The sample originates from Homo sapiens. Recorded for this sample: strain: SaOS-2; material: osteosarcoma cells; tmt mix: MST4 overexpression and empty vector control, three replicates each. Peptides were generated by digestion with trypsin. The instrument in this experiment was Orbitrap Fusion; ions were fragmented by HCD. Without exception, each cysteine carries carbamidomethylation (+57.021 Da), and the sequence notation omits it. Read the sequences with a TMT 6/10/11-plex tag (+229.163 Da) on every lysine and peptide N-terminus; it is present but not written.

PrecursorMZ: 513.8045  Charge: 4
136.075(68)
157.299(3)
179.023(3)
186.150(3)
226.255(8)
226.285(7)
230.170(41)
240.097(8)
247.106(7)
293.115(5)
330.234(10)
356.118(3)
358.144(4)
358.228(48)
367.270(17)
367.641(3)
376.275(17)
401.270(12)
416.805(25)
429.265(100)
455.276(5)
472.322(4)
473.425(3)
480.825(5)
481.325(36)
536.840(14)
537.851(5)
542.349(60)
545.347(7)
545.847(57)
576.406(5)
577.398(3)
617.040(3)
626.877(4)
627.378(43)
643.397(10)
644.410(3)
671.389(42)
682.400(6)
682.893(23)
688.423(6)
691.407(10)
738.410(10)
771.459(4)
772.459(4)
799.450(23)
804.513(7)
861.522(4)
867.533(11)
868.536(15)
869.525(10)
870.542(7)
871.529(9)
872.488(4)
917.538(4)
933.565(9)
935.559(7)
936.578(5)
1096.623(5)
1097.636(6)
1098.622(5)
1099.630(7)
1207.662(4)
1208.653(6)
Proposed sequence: QALEQYEEVKK
Reliability: 0.99
Modified residues: only the fixed ones; Theoretical neutral mass: 2051.1871 Da; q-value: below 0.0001; Protein match: Switch-associated protein 70 (SWAP70, Q9UH65); Protein positions: 512-522; Taxon: Homo sapiens; Order not fixed by the main ion series: none
Peak labels:
ion	m/z
immonium Y	136.075
cleaved tag	230.170
internal-YE	293.115
a1	330.234
b1	358.228
y2++	367.270
y1	376.275
a2	401.270
y3++	416.805
b2	429.265
y4-H2O++	472.322
y4++	481.325
y5-H2O++	536.840
b3	542.349
y5++	545.847
y6++	627.378
a4	643.397
b4	671.389
y7-H2O++	682.400
y7-NH3++	682.893
y7++	691.407
a5	771.459
a5 13C	772.459
b5	799.450